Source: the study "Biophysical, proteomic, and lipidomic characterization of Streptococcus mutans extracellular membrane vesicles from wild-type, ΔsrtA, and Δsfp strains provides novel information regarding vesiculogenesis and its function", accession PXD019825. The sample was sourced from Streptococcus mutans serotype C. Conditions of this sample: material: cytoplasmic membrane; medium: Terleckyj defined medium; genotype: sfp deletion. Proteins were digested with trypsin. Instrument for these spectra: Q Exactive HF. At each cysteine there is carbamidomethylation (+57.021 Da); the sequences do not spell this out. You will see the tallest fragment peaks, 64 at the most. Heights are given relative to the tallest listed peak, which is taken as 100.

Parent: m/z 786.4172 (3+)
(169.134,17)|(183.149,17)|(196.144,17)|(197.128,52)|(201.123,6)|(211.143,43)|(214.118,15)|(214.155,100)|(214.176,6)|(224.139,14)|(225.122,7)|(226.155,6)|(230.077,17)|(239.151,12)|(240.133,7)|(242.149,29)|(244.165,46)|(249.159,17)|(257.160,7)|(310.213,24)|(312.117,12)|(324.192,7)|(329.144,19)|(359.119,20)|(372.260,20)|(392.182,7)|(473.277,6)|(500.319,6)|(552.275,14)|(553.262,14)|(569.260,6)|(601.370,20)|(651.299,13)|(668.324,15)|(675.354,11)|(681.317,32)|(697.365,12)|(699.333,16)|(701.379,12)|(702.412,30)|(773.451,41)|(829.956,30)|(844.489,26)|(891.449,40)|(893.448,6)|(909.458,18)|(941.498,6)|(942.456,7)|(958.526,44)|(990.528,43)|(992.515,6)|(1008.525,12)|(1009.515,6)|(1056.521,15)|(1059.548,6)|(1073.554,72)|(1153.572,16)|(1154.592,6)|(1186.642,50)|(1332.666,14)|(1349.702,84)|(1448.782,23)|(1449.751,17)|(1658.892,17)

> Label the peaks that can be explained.
| m/z | ion |
|---|---|
| 183.149 | int. PL-CO |
| 211.143 | int. PL |
| 214.118 | int. VN |
| 214.155 | a2 |
| 224.139 | b2-H2O |
| 225.122 | b2-NH3 |
| 226.155 | y2-H2O |
| 230.077 | int. ND |
| 242.149 | b2 |
| 244.165 | y2 |
| 257.160 | int. QK |
| 310.213 | int. PLV |
| 324.192 | b3-NH3 |
| 329.144 | int. VND |
| 359.119 | int. NDE |
| 372.260 | y3 |
| 392.182 | int. YLD |
| 473.277 | int. PLVY |
| 500.319 | y4 |
| 552.275 | b5-H2O |
| 553.262 | b5-NH3 |
| 601.370 | y5 |
| 675.354 | y12++ |
| 681.317 | b6-H2O |
| 699.333 | b6 |
| 702.412 | y6 |
| 773.451 | y7 |
| 829.956 | y15++ |
| 844.489 | y8 |
| 891.449 | b8-H2O |
| 909.458 | b8 |
| 941.498 | y9-NH3 |
| 958.526 | y9 |
| 990.528 | b9-H2O |
| 1008.525 | b9 |
| 1056.521 | y10-NH3 |
| 1073.554 | y10 |
| 1153.572 | b10-H2O |
| 1186.642 | y11 |
| 1332.666 | y12-NH3 |
| 1349.702 | y12 |
| 1448.782 | y13 |
| 1658.892 | y15 |

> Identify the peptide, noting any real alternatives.
QIVNDEPLVYLDNAATTQKPK
Match confidence: very strong

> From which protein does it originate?
Cysteine desulfurase (IGS65_006575, A0AAX1K0X7), residues 17 to 37.

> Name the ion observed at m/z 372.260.
m/z 372.260 = y3; the last 3 residues (KPK), charge 1+.